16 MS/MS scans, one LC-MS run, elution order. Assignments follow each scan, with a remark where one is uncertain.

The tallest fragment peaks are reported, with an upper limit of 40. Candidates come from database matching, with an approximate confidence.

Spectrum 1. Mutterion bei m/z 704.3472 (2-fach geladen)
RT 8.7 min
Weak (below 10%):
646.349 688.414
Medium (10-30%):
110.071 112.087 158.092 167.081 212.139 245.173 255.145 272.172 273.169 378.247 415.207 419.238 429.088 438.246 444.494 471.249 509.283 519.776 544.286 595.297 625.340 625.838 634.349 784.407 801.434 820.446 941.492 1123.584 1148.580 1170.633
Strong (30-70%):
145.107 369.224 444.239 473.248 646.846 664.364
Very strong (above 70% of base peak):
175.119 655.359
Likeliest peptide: (itraq4)-QAEATRAS(ph)PPR 0.99
Peak labels: immonium R-NH3 (112.09) | whole tag (145.11) | y1-NH3+ (158.09) | y1+ (175.12) | a1+ (245.17) | y2-NH3+ (255.15) | y2+ (272.17) | b1+ (273.17) | y3+ (369.22) | y8-H3PO4++ (419.24) | y4-H3PO4+ (438.25) | b8-H3PO4++ (471.25) | b3+ (473.25) | y5-H3PO4+ (509.28) | b9-H3PO4++ (519.78) | b4+ (544.29) | p-H3PO4++ (655.36) | b6-NH3+ (784.41) | b6+ (801.43) | b8-H3PO4+ (941.49)

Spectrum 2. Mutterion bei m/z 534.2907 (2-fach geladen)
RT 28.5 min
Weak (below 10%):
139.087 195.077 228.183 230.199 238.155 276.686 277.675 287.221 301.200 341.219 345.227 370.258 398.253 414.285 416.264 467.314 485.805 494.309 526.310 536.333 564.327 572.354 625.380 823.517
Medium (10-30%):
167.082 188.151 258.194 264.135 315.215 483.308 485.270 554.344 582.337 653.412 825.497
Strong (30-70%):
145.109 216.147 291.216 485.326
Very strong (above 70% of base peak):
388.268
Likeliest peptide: (itraq4)-LSAS(ph)PPK(itraq4) 0.99
Peak labels: whole tag (145.11) | a1+ (230.20) | b1+ (258.19) | y4-H3PO4++ (277.68) | y1+ (291.22) | b2+ (345.23) | y2-H2O+ (370.26) | y2+ (388.27) | b3-H2O+ (398.25) | b3+ (416.26) | y3-H2O+ (467.31) | y3+ (485.33) | y4-H3PO4+ (554.34) | b5-H3PO4+ (582.34) | y5-H3PO4+ (625.38)

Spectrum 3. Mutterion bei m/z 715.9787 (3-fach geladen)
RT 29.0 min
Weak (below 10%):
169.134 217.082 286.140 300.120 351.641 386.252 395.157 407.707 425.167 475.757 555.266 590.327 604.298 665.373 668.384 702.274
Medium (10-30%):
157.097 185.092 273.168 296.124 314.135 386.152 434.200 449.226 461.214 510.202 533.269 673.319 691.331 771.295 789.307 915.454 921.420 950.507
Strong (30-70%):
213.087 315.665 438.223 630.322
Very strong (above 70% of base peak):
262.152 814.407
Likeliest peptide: (itraq4)-SHS(ph)PSSPDPDTPSPVGDSR 0.75 or (itraq4)-S(ph)HSPSSPDPDTPSPVGDSR 0.10
Peak labels (top candidate): int VG (157.10) | int PS (185.09) | int PD (213.09) | int DT (217.08) | y2+ (262.15) | int TPS (286.14) | int PDT-H2O (296.12) | int SPD (300.12) | int PDT (314.14) | y6++ (315.67) | b5-H2O++ (351.64) | b6-H2O++ (395.16) | y8++ (407.71) | int PDPD (425.17) | y4+ (434.20) | b3-H3PO4+ (438.22) | y9-H2O++ (449.23) | b8-H3PO4++ (461.21) | b8++ (510.20) | y5+ (533.27) | y11-H2O++ (555.27) | y6+ (630.32) | b5-H2O+ (702.27) | b6-H2O+ (789.31) | y8+ (814.41) | y9+ (915.45) | b8-H3PO4+ (921.42)

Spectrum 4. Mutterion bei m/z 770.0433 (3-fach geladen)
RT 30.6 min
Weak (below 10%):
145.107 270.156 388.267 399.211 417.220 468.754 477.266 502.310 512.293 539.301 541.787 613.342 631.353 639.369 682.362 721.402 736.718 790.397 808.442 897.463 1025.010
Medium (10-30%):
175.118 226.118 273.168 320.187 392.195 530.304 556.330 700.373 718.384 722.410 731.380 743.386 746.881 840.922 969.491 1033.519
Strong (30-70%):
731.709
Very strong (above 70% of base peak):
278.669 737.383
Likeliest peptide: (itraq4)-QGSITSPQANEQSVT(ph)PQRR 0.95
Peak labels: whole tag (145.11) | y1+ (175.12) | int PQ (226.12) | y4-NH3++ (270.16) | b1+ (273.17) | y4++ (278.67) | y5-H3PO4++ (320.19) | b3-H2O+ (399.21) | b3+ (417.22) | y8-H3PO4++ (477.27) | a4+ (502.31) | b4-H2O+ (512.29) | b4+ (530.30) | y4-NH3+ (539.30) | y9-H3PO4++ (541.79) | y4+ (556.33) | b5-H2O+ (613.34) | b5+ (631.35) | y5-H3PO4+ (639.37) | b6-H2O+ (700.37) | b6+ (718.38) | p-H3PO4+++ (737.38) | y13-H3PO4++ (746.88) | y14-H3PO4++ (790.40) | y15-H3PO4++ (840.92) | y16-H3PO4++ (897.46) | y18-H3PO4++ (969.49)

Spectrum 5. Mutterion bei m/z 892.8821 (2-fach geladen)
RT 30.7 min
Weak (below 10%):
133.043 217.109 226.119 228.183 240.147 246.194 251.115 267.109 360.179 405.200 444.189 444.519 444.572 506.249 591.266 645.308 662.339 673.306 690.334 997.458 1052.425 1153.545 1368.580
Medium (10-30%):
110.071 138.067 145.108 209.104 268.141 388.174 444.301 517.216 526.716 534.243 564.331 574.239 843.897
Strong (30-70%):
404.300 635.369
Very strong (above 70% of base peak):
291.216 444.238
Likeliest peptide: (ac)-S(ph)RHEGVSC(cam)DAC(cam)LK(itraq4) 0.99
Peak labels: immonium H (110.07) | immonium C(cam) (133.04) | whole tag (145.11) | int HE (267.11) | b2-H3PO4+ (268.14) | y1+ (291.22) | y2+ (404.30) | b3-H3PO4+ (405.20) | b9-H3PO4++ (526.72) | b4-H3PO4+ (534.24) | y3+ (564.33) | b5-H3PO4+ (591.27) | y4+ (635.37) | b6-H3PO4+ (690.33) | p-H3PO4++ (843.90) | y7+ (997.46) | b9-H3PO4+ (1052.43) | y9+ (1153.55)

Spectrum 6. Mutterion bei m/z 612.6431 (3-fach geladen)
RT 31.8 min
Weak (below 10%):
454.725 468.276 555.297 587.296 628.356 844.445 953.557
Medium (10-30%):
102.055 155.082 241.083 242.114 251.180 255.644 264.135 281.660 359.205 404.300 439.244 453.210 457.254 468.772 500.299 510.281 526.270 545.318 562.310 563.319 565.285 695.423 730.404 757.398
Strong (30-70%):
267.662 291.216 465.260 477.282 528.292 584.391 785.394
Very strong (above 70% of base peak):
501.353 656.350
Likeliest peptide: (itraq4)-AGPSAQEPGSQT(ph)PLK(itraq4) 0.95
Peak labels: immonium E (102.06) | int GP (155.08) | int GPS (242.11) | y3++ (251.18) | y1+ (291.22) | y2+ (404.30) | b4-H2O+ (439.24) | b4+ (457.25) | y8-H3PO4++ (477.28) | a5+ (500.30) | y3+ (501.35) | b5-H2O+ (510.28) | y8++ (526.27) | b5+ (528.29) | y4-H3PO4+ (584.39) | a6+ (628.36) | b6+ (656.35) | a7+ (757.40) | b7+ (785.39) | y8-H3PO4+ (953.56)

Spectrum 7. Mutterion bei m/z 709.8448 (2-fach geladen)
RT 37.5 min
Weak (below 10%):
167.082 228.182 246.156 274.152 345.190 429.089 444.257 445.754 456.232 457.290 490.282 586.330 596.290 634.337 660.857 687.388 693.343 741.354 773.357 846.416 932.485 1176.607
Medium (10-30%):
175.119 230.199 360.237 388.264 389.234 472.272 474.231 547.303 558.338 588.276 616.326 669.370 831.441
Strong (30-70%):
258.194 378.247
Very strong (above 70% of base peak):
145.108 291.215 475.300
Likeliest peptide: (itraq4)-LMTGSET(ph)PSK(itraq4) 0.99
Peak labels: whole tag (145.11) | a1+ (230.20) | b1+ (258.19) | y1+ (291.22) | y2-H2O+ (360.24) | y2+ (378.25) | b2+ (389.23) | y3-H2O+ (457.29) | b3-H2O+ (472.27) | y3+ (475.30) | b3+ (490.28) | b4+ (547.30) | y4-H3PO4+ (558.34) | b5-H2O+ (616.33) | b5+ (634.34) | p-H3PO4++ (660.86) | y7-H3PO4+ (831.44) | b7-H3PO4+ (846.42) | y8-H3PO4+ (932.49)

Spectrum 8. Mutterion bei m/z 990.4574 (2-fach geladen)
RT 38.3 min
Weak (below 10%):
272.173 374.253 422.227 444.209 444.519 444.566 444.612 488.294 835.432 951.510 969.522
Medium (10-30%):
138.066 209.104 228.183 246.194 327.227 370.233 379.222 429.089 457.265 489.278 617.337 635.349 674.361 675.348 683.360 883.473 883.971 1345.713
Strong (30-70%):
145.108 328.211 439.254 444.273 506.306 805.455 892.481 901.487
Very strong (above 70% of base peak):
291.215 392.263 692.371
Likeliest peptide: (itraq4)-SRS(ph)PES(ph)QVIGENTK(itraq4) 0.80 or (itraq4)-S(ph)RSPES(ph)QVIGENTK(itraq4) 0.10
Peak labels (top candidate): whole tag (145.11) | y1+ (291.22) | b2-H2O+ (370.23) | y2-H2O+ (374.25) | y2+ (392.26) | b3-H3PO4+ (457.27) | y3-H2O+ (488.29) | y3-NH3+ (489.28) | y3+ (506.31) | y4-H2O+ (617.34) | y4+ (635.35) | y5-H2O+ (674.36) | y5-NH3+ (675.35) | b5-H3PO4+ (683.36) | y5+ (692.37) | y6+ (805.46)

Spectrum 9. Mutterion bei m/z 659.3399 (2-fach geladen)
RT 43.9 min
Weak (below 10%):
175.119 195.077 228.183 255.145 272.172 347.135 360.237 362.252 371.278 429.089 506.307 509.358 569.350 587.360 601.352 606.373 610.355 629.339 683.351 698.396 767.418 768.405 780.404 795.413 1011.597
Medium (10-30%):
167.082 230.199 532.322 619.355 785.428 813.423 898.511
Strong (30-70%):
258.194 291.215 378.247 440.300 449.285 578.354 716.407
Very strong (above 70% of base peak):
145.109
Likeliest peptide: (itraq4)-ILS(ph)PSM(ox)ASK(itraq4) 0.99
Peak labels: whole tag (145.11) | a1+ (230.20) | b1+ (258.19) | y1+ (291.22) | y2-H2O+ (360.24) | b2+ (371.28) | y2+ (378.25) | b3-H3PO4+ (440.30) | y3+ (449.29) | y4-CH4SO+ (532.32) | p-H3PO4++ (610.36) | y5-CH4SO+ (619.36) | y5+ (683.35) | y6-CH4SO+ (716.41) | y6+ (780.40)

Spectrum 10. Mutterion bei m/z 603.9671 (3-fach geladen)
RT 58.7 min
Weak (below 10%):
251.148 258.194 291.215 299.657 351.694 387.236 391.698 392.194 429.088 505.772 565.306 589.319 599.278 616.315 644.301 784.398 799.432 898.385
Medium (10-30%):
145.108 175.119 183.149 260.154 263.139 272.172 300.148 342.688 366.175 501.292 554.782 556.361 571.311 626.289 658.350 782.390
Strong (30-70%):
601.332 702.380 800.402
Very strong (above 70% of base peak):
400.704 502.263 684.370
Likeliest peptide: (itraq4)-IEDVTPIPSDS(ph)TRR 0.50 or (itraq4)-IEDVTPIPSDST(ph)RR 0.45
Peak labels (top candidate): whole tag (145.11) | y1+ (175.12) | y4-H3PO4++ (251.15) | b1+ (258.19) | b2+ (387.24) | y7-H3PO4++ (400.70) | y4-H3PO4+ (501.29) | b3+ (502.26) | y9-H3PO4++ (505.77) | p-H3PO4+++ (571.31) | b4+ (601.33) | y5-H3PO4+ (616.32) | b5-H2O+ (684.37) | b5+ (702.38) | b6+ (799.43) | y7-H3PO4+ (800.40) | y7+ (898.39)

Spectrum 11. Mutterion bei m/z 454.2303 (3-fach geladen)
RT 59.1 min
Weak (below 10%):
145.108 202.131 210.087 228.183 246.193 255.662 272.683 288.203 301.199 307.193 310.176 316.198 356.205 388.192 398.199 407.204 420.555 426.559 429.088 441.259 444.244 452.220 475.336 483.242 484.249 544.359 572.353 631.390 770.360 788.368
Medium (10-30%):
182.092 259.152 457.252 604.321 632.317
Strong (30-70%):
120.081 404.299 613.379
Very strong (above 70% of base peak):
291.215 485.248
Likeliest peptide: (itraq4)-GGPEFSS(ph)ALK(itraq4) 0.90 or (itraq4)-GGPEFS(ph)SALK(itraq4) 0.10
Peak labels (top candidate): immonium F (120.08) | whole tag (145.11) | b1+ (202.13) | b2+ (259.15) | y4-H3PO4++ (272.68) | y1+ (291.22) | y5-H3PO4++ (316.20) | b3+ (356.21) | y2+ (404.30) | a4+ (457.25) | y3+ (475.34) | b4+ (485.25) | y4-H3PO4+ (544.36) | a5+ (604.32) | y5-H3PO4+ (631.39) | b5+ (632.32) | b7-H3PO4+ (788.37)

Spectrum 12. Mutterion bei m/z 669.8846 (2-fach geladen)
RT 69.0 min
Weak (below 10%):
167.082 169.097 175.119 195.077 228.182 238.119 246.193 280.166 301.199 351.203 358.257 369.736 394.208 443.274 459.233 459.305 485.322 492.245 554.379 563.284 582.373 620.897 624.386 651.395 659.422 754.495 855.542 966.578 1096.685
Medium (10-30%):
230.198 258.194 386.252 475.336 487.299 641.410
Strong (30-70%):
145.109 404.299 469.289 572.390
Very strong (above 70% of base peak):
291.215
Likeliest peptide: (itraq4)-LQTLS(ph)PALK(itraq4) 0.95 or (itraq4)-LQT(ph)LSPALK(itraq4) 0.05
Peak labels (top candidate): whole tag (145.11) | int PA (169.10) | a1+ (230.20) | b1+ (258.19) | y1+ (291.22) | a2+ (358.26) | b2+ (386.25) | y2+ (404.30) | a3+ (459.31) | b3-H2O+ (469.29) | y3+ (475.34) | b3+ (487.30) | y4-H2O+ (554.38) | y4+ (572.39) | b4-H2O+ (582.37) | p-H3PO4++ (620.90) | y5-H3PO4+ (641.41) | y6-H3PO4+ (754.50) | y7-H3PO4+ (855.54)

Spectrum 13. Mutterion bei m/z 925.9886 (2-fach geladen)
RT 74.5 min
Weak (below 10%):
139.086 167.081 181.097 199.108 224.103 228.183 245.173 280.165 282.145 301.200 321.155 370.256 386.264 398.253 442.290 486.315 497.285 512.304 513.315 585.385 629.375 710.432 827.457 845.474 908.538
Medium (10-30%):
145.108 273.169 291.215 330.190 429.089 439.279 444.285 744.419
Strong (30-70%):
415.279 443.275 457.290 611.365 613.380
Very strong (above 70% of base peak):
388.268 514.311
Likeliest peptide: (itraq4)-QGIAVMTPTVPGS(ph)PK(itraq4) 0.95
Peak labels: whole tag (145.11) | int TP-H2O (181.10) | int TP (199.11) | a1+ (245.17) | b1+ (273.17) | y1+ (291.22) | b2+ (330.19) | y2-H2O+ (370.26) | y2+ (388.27) | a3+ (415.28) | b3+ (443.28) | b3+ isotope (444.29) | y3-H3PO4+ (457.29) | a4+ (486.32) | b4-NH3+ (497.29) | b4+ (514.31) | a5+ (585.39) | y5-H3PO4+ (611.37) | b5+ (613.38) | y6-H3PO4+ (710.43) | b6+ (744.42) | b7-H2O+ (827.46) | b7+ (845.47) | y8-H3PO4+ (908.54)

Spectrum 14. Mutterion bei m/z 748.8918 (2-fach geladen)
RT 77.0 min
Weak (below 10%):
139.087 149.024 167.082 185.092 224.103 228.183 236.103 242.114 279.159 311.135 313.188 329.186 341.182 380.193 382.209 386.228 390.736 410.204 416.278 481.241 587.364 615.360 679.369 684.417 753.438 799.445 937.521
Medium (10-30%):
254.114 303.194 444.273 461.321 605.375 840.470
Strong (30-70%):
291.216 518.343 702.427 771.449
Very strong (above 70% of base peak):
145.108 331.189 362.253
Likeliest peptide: (itraq4)-WLPSS(ph)PSGVAK(itraq4) 0.90 or (itraq4)-WLPS(ph)SPSGVAK(itraq4) 0.10
Peak labels (top candidate): whole tag (145.11) | int PS-H2O (167.08) | int PS (185.09) | int PSG-H2O (224.10) | int PSG (242.11) | y1+ (291.22) | y5++ (303.19) | b1+ (331.19) | int PSGV (341.18) | y2+ (362.25) | y7-H3PO4++ (386.23) | a2+ (416.28) | b2+ (444.27) | y3+ (461.32) | y4+ (518.34) | y5-H2O+ (587.36) | y5+ (605.38) | y6-H2O+ (684.42) | y6+ (702.43) | y7-H3PO4+ (771.45)

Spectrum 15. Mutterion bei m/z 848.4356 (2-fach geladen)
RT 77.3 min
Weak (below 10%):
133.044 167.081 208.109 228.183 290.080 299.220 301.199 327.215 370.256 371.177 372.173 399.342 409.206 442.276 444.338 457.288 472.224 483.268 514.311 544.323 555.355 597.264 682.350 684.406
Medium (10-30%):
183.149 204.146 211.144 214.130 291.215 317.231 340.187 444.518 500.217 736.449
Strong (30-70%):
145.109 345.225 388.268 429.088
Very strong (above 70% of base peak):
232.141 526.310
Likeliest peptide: (itraq4)-SIPLEC(cam)PLSS(ph)PK(itraq4) 0.95 or (itraq4)-SIPLEC(cam)PLS(ph)SPK(itraq4) 0.05
Peak labels (top candidate): immonium C(cam) (133.04) | whole tag (145.11) | int IP-CO (183.15) | a1+ (204.15) | int IP (211.14) | b1+ (232.14) | int EC(cam) (290.08) | y1+ (291.22) | a2+ (317.23) | b2-H2O+ (327.22) | int PLE (340.19) | b2+ (345.23) | y2-H2O+ (370.26) | int C(cam)PL (371.18) | int C(cam)PL isotope (372.17) | y2+ (388.27) | b3+ (442.28) | y3-H3PO4+ (457.29) | int PLEC(cam) (500.22) | y4-H3PO4+ (544.32) | int PLEC(cam)P (597.26) | b5+ (684.41)

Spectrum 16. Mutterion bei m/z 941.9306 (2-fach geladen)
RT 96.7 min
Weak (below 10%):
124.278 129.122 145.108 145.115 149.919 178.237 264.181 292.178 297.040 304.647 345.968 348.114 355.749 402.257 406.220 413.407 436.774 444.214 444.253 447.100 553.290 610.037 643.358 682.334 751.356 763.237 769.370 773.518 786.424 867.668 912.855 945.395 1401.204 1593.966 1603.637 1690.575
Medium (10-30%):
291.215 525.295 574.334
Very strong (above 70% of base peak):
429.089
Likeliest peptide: (itraq4)-FNFESFPES(ph)PGEK(itraq4) 0.98
Peak labels: whole tag (145.11) | a1+ (264.18) | y1+ (291.22) | b1+ (292.18) | b2+ (406.22) | a3+ (525.30) | b3+ (553.29) | y4+ (574.33) | y5-H3PO4+ (643.36) | b4+ (682.33) | b5-H2O+ (751.36) | b5+ (769.37)

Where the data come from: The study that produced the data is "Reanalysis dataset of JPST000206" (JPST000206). Sample organism: Homo sapiens. The sample: strain: HCT116; material: cells; extract: IMAC phosphopeptide enrichment; itraq mix: metastatic clone (116, 117) and non-metastatic parent clone (114, 115). Proteolysis was carried out with trypsin. Mass spectrometer used: LTQ Orbitrap Velos.